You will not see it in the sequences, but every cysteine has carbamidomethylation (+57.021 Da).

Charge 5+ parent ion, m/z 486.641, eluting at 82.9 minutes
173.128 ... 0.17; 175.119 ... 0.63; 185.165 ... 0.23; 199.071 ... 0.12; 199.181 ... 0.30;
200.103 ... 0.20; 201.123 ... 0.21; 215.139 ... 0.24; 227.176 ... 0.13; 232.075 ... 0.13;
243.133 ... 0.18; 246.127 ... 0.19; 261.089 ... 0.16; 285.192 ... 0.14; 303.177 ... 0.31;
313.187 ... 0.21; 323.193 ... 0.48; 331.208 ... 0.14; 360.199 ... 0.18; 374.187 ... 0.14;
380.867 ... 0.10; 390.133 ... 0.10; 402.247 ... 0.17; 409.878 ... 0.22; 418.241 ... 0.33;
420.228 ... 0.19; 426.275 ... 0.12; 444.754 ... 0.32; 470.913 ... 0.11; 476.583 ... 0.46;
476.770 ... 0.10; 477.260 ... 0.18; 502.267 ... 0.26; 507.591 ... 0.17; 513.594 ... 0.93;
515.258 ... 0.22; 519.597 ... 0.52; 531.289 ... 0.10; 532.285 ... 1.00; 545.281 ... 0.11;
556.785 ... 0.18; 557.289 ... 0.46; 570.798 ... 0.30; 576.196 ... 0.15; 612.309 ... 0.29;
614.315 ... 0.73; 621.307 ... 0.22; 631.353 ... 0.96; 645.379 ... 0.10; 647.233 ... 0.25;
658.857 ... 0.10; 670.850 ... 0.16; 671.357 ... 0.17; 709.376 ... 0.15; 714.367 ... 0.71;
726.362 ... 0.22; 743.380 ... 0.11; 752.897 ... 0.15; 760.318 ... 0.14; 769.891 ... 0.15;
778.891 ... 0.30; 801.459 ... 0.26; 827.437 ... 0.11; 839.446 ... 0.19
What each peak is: 173.13 int. SL-CO | 175.12 y1+ | 199.18 int. LI-CO | 201.12 int. SL | 215.14 int. IE-CO | 227.18 int. LI | 243.13 int. IE | 261.09 b2+ | 323.19 y5++ | 380.87 y9+++ | 390.13 b3+ | 409.88 y10+++ | 444.75 y7++ | 476.58 y12+++ | 502.27 y8++ | 519.60 y13+++ | 557.29 y14+++ | 570.80 y9++ | 576.20 b5+ | 614.32 y10++ | 645.38 y5+ | 647.23 b6+ | 670.85 y11++ | 671.36 y11++ isotope | 714.37 y12++ | 743.38 y6-NH3+ | 760.32 b7+ | 769.89 y13-H2O++ | 778.89 y13++
Top hit: MEEADALIESLSHDKDSNLRR (confident, 99%)
Elemental formula: C99H165N31O38S
Share of listed intensity explained: 49%
Bond coverage: 14 of 20
Species: Nematostella vectensis
Residues whose order the peaks leave open: M1-E2, A4-D5, K15-D16, S17-R20

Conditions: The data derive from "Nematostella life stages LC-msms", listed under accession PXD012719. The sample derives from Nematostella vectensis. The protease used was trypsin. Spectra were acquired by HCD fragmentation; the instrument was Q Exactive.